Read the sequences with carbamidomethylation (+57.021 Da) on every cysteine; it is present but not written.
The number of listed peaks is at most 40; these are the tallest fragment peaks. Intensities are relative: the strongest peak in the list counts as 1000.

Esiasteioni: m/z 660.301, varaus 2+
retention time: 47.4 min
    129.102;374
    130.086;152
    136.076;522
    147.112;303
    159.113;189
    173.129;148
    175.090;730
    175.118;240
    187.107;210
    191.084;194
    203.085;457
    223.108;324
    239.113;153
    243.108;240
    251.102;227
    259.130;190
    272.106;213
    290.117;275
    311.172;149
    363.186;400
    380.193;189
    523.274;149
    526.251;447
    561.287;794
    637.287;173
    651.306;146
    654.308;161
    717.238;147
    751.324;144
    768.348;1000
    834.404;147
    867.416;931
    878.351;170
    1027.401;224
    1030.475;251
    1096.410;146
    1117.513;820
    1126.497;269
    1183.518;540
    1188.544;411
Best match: MASYVNQYSEK
Est. probability: 99%
Modified residues: none
Explained intensity: 70%
Bonds covered: 9 of 10
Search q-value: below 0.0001
Protein match: DUF4200 domain-containing protein (g.14110, A0A1B6FHF4)
Residues: 136-146
Marked peaks: [(147.112, "y1"), (363.186, "y3"), (526.251, "y4"), (654.308, "y5"), (768.348, "y6"), (867.416, "y7"), (1030.475, "y8"), (1117.513, "y9"), (1188.544, "y10"), (203.085, "b2"), (290.117, "b3"), (129.102, "y1-18"), (130.086, "y1-17"), (259.130, "y2-17"), (637.287, "y5-17"), (751.324, "y6-17"), (272.106, "b3-18"), (1027.401, "b9-17"), (175.090, "a2"), (651.306, "parent-18^2"), (223.108, "int. SY-28"), (243.108, "int. NQ"), (251.102, "int. SY"), (136.076, "immonium Y")]

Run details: Experimental condition: organism: Cuerna striata; material: spermatostyles (pooled from several males); extract: SDS-PAGE gel slice, in-gel tryptic digest; fraction: gel slice 4. For digestion, trypsin was used. These spectra were measured on Orbitrap Fusion Lumos.